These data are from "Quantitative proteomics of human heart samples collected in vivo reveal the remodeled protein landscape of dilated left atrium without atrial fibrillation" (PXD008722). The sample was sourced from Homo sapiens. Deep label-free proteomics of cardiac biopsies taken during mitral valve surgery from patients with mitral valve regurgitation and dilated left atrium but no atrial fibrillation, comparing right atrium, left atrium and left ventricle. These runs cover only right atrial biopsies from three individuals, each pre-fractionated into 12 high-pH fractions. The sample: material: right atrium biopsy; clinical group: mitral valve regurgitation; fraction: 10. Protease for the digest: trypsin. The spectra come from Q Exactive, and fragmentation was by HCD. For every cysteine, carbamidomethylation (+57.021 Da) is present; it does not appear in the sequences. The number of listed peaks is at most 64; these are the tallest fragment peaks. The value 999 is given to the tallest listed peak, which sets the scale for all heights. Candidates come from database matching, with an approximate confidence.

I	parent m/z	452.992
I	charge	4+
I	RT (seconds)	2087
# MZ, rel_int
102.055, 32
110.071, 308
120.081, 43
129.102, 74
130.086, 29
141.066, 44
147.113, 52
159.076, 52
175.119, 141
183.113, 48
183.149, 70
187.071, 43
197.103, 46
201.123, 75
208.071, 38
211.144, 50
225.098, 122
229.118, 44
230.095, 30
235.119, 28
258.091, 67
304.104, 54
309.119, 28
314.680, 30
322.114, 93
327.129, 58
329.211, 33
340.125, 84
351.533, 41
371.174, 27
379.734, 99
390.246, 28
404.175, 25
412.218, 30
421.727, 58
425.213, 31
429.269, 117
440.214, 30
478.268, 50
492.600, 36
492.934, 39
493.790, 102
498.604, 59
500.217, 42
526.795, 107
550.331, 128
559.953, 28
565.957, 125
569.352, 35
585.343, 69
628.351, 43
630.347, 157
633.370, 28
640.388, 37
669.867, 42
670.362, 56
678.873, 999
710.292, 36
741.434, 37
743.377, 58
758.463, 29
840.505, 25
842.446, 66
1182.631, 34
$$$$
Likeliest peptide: LDSHPCLEVTAAALRR (confidence 0.99)
Calculated monoisotopic mass: 1807.9363 Da; Protein: Aminopeptidase B (RNPEP, Q9H4A4); Position in protein: 80-95; Taxon: Homo sapiens; Observed mass: 1807.939 Da; Order not shown by the fragments: A11-R15
Peaks accounted for: 678.873 -> y12++ | 110.071 -> imm. H | 630.347 -> y11++ | 175.119 -> y1 | 550.331 -> y10++ | 565.957 -> y15+++ | 225.098 -> int(SH) | 429.269 -> y8++ | 493.790 -> y9++ | 379.734 -> y7++ | 322.114 -> int(DSH-H2O) | 340.125 -> int(DSH) | 201.123 -> a2 | 258.091 -> int(PC) | 498.604 -> y13+++ | 670.362 -> y12-NH3++ | 197.103 -> int(SH-CO) | 229.118 -> b2 | 669.867 -> y12-H2O++ | 500.217 -> int(PCLE) | 741.434 -> y7-NH3 | 640.388 -> y6-NH3 | 710.292 -> b6 | 569.352 -> y5-NH3 | 329.211 -> y6++ | 102.055 -> imm. E | 230.095 -> int(PC-CO) | 758.463 -> y7 | 235.119 -> int(HP) | 371.174 -> int(PCL) | 840.505 -> y8-NH3